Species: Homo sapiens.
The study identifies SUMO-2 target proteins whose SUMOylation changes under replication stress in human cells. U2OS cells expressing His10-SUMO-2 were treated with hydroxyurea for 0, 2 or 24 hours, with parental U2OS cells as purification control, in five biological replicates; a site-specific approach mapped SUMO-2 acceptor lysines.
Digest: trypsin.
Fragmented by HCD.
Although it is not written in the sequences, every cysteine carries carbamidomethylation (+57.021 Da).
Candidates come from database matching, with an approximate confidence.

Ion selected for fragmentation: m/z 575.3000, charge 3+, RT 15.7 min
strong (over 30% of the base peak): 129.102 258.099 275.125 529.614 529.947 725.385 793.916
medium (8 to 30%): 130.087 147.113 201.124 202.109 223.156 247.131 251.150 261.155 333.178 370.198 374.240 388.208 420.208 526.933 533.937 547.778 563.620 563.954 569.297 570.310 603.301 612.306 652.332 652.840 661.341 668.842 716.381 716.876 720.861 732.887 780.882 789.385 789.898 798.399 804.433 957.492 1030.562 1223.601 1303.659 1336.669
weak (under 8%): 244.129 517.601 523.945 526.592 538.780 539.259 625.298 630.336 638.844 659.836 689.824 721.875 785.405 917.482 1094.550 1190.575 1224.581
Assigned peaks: 147.113 (y1 +K), 333.178 (y3 +GE), 420.208 (y4 +S), 957.492 (y8), 1094.550 (y9 +H), 547.778 (y9++), 1223.601 (y10 +E), 612.306 (y10++), 1336.669 (y11 +I), 668.842 (y11++), 725.385 (y12++ +L), 793.916 (y13++ +H), 529.614 (y13+++), 275.125 (b2 +HH), 388.208 (b3 +L), 251.150 (b4++ +I), 630.336 (b5 +E), 652.840 (b10++), 789.385 (b13++ +SGE), 129.102 (y1-H2O), 130.087 (y1-NH3), 539.259 (y5-H2O), 538.780 (y9-H2O++), 603.301 (y10-H2O++), 659.836 (y11-H2O++), 716.381 (y12-H2O++), 716.876 (y12-NH3++), 785.405 (y13-NH3++), 370.198 (b3-H2O), 780.882 (b13-NH3++), 247.131 (a2), 569.297 (prec-H2O+++), 529.947 (y13+++ isotope)
Proposed sequence: HHLIEHMRLHSGEK, probability 99%
Molecular formula: C74H118N26O20S
Intensity explained: 70%
Bond coverage: 9 of 13
Organism: Homo sapiens
Neutral mass: 1722.878 Da
Order not fixed by the main ion series: M7-H10, G12-E13